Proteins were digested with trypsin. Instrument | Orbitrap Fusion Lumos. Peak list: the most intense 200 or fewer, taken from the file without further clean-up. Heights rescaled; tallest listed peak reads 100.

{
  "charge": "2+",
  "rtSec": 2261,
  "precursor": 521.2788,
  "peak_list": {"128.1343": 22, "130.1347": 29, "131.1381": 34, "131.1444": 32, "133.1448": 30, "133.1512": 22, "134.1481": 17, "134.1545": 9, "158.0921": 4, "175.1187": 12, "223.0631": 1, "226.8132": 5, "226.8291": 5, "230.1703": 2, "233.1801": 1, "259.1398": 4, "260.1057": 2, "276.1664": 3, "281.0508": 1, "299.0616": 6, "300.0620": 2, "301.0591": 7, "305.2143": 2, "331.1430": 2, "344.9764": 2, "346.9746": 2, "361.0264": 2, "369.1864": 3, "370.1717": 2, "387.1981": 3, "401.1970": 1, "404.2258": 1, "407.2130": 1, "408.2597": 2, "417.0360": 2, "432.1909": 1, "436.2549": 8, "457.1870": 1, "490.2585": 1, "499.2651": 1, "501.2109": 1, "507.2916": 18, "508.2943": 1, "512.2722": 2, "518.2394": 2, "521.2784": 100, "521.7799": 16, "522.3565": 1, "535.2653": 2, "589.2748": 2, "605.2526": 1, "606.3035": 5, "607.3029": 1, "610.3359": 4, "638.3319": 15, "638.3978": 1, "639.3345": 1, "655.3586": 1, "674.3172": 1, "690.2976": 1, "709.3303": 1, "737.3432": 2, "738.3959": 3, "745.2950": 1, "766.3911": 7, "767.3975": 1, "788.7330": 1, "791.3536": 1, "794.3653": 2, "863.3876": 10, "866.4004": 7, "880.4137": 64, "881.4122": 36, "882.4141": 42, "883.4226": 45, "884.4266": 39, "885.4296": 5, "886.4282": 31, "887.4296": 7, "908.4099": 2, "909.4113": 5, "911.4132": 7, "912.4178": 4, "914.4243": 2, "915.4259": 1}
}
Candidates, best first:
* (+304.21)-MAMASAR (about even)
* (+304.21)-MMAASAR (less likely)
Precursor neutral mass: 1040.543 Da
Matched peaks (top candidate): 175.1187 = y1, 404.2258 = y4, 535.2653 = y5, 606.3035 = y6, 436.2549 = b1, 507.2916 = b2, 638.3319 = b3, 158.0921 = y1-NH3, 387.1981 = y4-NH3, 518.2394 = y5-NH3, 589.2748 = y6-NH3, 408.2597 = a1, 610.3359 = a3, 512.2722 = prec-H2O^2, 521.2784 = prec^2, 305.2143 = whole tag, 128.1343 = reporter ion, 130.1347 = reporter ion, 131.1381 = reporter ion, 131.1444 = reporter ion, 133.1448 = reporter ion, 133.1512 = reporter ion, 134.1481 = reporter ion, 134.1545 = reporter ion, 508.2943 = b2 M+1, 521.7799 = prec^2 M+1, 607.3029 = y6 M+1, 639.3345 = b3 M+1